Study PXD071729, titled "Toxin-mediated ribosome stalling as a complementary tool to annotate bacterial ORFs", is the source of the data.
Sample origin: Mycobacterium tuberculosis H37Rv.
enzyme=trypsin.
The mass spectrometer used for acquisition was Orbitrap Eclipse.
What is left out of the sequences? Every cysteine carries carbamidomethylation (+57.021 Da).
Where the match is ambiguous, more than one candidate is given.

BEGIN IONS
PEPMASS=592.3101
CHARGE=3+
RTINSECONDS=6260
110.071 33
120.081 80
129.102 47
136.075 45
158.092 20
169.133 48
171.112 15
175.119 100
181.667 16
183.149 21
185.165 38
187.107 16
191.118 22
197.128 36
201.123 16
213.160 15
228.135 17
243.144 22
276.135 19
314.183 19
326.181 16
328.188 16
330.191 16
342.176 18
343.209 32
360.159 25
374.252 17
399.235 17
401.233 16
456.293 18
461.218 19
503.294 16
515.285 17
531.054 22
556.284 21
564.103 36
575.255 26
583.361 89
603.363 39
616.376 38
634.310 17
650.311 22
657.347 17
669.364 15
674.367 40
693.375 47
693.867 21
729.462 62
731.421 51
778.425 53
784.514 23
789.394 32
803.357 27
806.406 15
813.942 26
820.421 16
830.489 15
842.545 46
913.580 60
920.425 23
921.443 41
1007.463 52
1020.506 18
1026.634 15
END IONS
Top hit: VM(ox)AADAIDAAVQFIPAR (99%)
PTMs: oxidation on M2; Theoretical neutral mass: 1773.9084 Da; Precursor mass error: +0.1 ppm; Protein: Glycerol-3-phosphate dehydrogenase 2 (glpD2, P9WN79); Observed mass: 1773.908 Da
Labelled peaks: [(175.12, "y1"), (343.21, "y3"), (456.29, "y4"), (603.36, "y5"), (731.42, "y6"), (830.49, "y7"), (693.87, "y13^2"), (575.26, "b6"), (803.36, "b8"), (158.09, "y1-17"), (326.18, "y3-17"), (120.08, "immonium F")]